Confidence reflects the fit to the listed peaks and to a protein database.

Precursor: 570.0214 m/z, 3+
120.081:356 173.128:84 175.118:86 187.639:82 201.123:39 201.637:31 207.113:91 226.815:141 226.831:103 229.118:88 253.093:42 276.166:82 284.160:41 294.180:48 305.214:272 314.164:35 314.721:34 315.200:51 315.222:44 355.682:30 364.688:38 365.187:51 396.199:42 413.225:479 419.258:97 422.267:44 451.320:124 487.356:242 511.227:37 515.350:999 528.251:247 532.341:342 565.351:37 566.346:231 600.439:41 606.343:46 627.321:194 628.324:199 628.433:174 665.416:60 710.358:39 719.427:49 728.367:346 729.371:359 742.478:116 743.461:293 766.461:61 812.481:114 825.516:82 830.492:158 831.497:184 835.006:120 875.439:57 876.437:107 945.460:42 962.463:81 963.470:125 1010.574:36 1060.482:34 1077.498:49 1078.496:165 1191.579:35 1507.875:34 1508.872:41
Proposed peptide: (tmtpro)-NIPLTVTVDK(tmtpro) (0.90)
PTMs: a TMTpro tag on the N-terminus and a TMTpro tag on K10; Chemical formula: C65[13C]14H136N14[15N]4O22; Explained intensity: 17%; Precursor neutral mass: 1707.042 Da
Fragment assignments:
305.214 cleaved tag
419.258 b1
451.320 y1
532.341 b2
566.346 y2
665.416 y3
742.478 b4
766.461 y4
825.516 b5-H2O
Likely also present: (tmtpro)-PLLDSFTVDHTR [z=3] - y1 175.118, y2 276.166, y3 413.225, b2 515.350, y4 528.251, y5 627.321, b3 628.433, y6 728.367, b4 743.461, b5 830.492, y7 875.439, y8 962.463, y9 1077.498

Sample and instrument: Proteolysis was carried out with trypsin. Data acquired on Orbitrap Fusion Lumos.